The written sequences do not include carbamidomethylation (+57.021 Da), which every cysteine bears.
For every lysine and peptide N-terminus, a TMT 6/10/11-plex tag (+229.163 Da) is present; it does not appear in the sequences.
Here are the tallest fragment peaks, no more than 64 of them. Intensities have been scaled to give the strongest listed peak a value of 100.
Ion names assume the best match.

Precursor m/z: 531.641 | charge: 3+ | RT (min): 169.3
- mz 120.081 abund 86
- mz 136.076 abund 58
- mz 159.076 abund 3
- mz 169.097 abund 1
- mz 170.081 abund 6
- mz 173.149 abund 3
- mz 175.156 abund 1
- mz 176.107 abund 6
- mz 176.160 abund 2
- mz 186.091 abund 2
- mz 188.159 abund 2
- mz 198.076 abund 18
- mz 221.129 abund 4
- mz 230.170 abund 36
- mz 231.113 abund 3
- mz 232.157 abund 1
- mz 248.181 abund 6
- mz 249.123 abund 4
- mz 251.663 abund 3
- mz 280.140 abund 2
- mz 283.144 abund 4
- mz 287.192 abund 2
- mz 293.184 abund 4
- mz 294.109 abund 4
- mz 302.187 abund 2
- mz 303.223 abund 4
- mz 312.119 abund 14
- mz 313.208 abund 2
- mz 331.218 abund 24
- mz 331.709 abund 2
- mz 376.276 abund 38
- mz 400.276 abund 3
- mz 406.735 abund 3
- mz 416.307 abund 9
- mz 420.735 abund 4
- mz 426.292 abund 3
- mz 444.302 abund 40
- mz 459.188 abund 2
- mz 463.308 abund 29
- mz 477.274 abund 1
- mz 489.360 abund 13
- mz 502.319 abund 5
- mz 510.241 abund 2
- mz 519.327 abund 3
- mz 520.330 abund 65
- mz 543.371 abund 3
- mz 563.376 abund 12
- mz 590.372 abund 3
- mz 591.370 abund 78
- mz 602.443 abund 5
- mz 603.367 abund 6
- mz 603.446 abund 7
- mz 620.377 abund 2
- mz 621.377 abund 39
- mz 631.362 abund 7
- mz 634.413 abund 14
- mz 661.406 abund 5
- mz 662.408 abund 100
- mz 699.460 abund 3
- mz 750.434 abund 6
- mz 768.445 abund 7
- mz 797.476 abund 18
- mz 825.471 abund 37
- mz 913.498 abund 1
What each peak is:
immonium F: 120.081
immonium Y: 136.076
int. TG: 159.076
int. FT-CO: 221.129
intact tag: 230.170
int. FT-H2O: 231.113
y2++: 232.157
int. FT: 249.123
y3-H2O++: 251.663
y4-H2O++: 302.187
a1: 303.223
b1: 331.218
y1: 376.276
a2: 416.307
b2-H2O: 426.292
b2: 444.302
y2: 463.308
y3-H2O: 502.319
y3: 520.330
a3: 563.376
b3: 591.370
y4-H2O: 603.367
y4: 621.377
a4: 634.413
b4: 662.408
y5-H2O: 750.434
y5: 768.445
a5: 797.476
b5: 825.471
y6-H2O: 913.498
Putative peptide: TIFAYFTGSK [0.99]
PTMs: only the fixed ones
Calculated mass: 1591.9016 Da
Share of listed intensity explained: 83%
Backbone bonds with an ion: 9 of 9
Protein's organism: Homo sapiens
Precursor neutral mass: 1591.901 Da
Stretches of unproven order: none

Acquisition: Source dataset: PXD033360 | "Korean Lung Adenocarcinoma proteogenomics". The sample originates from Homo sapiens. Sample details: material: lung tissue; clinical group: never-smoker lung adenocarcinoma without EGFR or ALK alteration; extract: tryptic peptides, high-pH reversed-phase fraction, global proteome; fraction: 13. Peptides were produced with trypsin as the protease. The measurements used Q Exactive as the mass spectrometer and HCD for fragmentation.